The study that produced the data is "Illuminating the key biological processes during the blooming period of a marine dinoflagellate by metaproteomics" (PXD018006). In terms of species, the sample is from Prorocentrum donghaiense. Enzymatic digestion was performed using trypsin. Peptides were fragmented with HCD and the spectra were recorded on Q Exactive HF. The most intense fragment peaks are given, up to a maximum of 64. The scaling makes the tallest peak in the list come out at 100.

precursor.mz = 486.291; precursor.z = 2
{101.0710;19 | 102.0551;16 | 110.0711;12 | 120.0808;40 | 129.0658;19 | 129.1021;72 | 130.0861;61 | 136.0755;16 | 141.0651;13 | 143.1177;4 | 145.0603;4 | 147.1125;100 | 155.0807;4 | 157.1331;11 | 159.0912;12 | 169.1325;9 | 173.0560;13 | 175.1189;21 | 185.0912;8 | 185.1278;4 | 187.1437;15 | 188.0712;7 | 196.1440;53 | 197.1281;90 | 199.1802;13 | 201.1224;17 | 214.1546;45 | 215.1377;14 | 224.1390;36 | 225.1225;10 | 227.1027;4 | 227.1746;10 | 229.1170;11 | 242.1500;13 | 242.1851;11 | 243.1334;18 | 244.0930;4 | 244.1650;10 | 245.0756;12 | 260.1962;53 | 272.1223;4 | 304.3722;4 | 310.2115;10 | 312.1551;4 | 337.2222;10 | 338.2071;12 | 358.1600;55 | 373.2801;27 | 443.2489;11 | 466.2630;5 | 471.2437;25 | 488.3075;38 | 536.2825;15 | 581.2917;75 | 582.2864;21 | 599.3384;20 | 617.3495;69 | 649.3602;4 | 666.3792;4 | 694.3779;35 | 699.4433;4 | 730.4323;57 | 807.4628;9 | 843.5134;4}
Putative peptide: QLIEDILK
ID confidence: firm
Not ruled out: none in contention
Modifications: none
Explained intensity: 68%
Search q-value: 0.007
Protein match: RRM domain-containing protein (PCOR1329_LOCUS389, A0ABN9PBC6)
Precursor neutral mass: 970.567 Da
Residues whose order the peaks leave open: none
Ions assigned: 101.0710 a(1), 102.0551 immonium E, 129.1021 y(1)-H2O, 130.0861 y(1)-NH3, 147.1125 y(1), 199.1802 internal-LI-CO, 201.1224 internal-DI-CO, 214.1546 a(2), 215.1377 internal-IE-CO, 224.1390 b(2)-H2O, 225.1225 b(2)-NH3, 227.1746 internal-LI, 229.1170 internal-DI, 242.1500 b(2), 242.1851 y(2)-H2O, 243.1334 internal-IE, 245.0756 internal-ED, 260.1962 y(2), 337.2222 b(3)-H2O, 338.2071 b(3)-NH3, 358.1600 internal-IED, 373.2801 y(3), 466.2630 b(4)-H2O, 471.2437 internal-LIED, 488.3075 y(4), 581.2917 b(5)-H2O, 599.3384 y(5)-H2O, 617.3495 y(5), 694.3779 b(6)-H2O, 730.4323 y(6), 807.4628 b(7)-H2O, 843.5134 y(7)